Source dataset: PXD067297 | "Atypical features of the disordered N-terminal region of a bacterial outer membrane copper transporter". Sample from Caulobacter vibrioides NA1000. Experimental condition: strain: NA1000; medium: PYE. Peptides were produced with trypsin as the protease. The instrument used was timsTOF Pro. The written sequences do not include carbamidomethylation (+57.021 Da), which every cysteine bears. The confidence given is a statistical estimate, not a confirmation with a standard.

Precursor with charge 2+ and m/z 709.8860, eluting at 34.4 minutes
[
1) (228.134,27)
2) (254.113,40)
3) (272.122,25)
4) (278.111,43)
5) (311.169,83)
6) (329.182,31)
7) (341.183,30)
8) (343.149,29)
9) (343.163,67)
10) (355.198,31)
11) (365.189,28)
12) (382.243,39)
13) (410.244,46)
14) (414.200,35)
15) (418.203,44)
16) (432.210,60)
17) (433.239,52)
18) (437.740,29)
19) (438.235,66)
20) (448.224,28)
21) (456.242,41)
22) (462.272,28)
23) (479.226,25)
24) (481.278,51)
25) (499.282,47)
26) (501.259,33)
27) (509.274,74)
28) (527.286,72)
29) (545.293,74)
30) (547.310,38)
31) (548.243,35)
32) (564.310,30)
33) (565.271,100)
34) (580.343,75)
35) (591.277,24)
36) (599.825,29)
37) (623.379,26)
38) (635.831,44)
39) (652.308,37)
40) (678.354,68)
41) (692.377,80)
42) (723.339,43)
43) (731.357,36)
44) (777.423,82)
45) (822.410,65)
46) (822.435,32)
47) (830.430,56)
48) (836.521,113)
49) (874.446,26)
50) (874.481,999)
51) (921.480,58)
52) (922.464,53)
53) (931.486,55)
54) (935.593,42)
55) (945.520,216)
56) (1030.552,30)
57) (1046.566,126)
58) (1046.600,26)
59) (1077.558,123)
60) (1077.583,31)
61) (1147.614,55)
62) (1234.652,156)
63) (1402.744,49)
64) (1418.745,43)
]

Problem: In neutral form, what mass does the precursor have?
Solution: The calculation (m/z − 1.00728) × 2 returns 1417.757 Da.

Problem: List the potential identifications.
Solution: IASTTAPVIFENR - 0.99

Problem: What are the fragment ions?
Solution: 355.198 b4-H2O+, 418.203 y3+, 437.740 y7++, 456.242 b5-H2O+, 527.286 b6-H2O+, 545.293 b6+, 548.243 y4-NH3+, 565.271 y4+, 678.354 y5+, 777.423 y6+, 874.481 y7+, 945.520 y8+, 1046.566 y9+, 1147.614 y10+, 1234.652 y11+

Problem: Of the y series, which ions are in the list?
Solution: y3, y4, y5, y6, y7, y8, y9, y10 and y11.

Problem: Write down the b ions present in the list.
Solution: b6.

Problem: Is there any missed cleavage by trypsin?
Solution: None.

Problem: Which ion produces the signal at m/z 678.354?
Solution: Peak at m/z 678.354, assigned y5+: the last 5 residues (IFENR), charge 1+.